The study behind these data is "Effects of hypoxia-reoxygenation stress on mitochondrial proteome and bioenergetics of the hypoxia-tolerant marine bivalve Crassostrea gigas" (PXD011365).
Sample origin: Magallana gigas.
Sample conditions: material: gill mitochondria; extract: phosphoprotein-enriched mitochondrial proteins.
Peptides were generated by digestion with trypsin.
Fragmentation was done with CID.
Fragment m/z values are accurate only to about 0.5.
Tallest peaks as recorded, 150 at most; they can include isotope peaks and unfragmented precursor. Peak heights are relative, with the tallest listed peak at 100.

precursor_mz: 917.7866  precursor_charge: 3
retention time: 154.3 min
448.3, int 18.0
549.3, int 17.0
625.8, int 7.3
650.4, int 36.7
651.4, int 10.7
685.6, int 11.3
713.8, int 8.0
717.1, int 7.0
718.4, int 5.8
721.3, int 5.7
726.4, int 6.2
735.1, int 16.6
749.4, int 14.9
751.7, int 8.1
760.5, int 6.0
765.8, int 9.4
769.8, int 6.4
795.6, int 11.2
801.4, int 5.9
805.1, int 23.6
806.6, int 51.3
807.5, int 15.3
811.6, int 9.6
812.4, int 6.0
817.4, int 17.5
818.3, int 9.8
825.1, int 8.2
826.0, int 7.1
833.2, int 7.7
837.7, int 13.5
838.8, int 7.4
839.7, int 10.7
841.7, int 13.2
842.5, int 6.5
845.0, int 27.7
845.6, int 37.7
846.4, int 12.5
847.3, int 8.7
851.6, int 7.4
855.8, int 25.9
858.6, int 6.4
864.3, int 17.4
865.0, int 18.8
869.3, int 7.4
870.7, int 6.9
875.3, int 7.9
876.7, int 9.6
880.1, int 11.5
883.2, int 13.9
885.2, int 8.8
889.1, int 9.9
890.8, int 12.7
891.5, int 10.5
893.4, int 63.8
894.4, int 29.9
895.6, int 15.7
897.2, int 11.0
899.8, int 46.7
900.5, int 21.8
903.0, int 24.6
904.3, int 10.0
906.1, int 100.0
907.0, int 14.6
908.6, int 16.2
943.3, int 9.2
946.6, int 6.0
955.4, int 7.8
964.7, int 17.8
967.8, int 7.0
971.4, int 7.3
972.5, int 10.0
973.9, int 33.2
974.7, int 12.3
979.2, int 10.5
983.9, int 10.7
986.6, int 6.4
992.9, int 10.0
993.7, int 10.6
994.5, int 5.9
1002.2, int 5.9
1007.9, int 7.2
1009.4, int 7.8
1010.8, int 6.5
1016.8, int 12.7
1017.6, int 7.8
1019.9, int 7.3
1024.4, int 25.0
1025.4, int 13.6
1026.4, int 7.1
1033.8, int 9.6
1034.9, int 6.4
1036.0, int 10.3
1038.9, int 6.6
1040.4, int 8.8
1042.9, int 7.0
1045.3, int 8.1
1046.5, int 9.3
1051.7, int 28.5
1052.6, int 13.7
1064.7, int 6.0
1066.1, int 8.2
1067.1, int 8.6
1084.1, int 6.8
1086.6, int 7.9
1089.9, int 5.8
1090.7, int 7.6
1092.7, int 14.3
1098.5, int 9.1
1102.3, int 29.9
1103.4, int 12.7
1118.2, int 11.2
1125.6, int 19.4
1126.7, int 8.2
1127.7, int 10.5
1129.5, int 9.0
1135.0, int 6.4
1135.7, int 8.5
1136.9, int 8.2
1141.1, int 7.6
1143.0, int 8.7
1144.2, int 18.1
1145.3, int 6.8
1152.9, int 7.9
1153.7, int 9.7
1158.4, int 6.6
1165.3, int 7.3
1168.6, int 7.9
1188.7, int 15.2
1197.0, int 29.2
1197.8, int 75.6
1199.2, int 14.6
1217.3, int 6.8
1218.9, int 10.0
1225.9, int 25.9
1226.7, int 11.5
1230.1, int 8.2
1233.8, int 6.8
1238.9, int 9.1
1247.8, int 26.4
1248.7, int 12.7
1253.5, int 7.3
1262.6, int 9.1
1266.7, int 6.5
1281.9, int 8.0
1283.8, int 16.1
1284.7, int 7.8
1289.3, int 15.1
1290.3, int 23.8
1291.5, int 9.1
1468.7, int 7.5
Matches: no reliable match
Observed mass: 2750.338 Da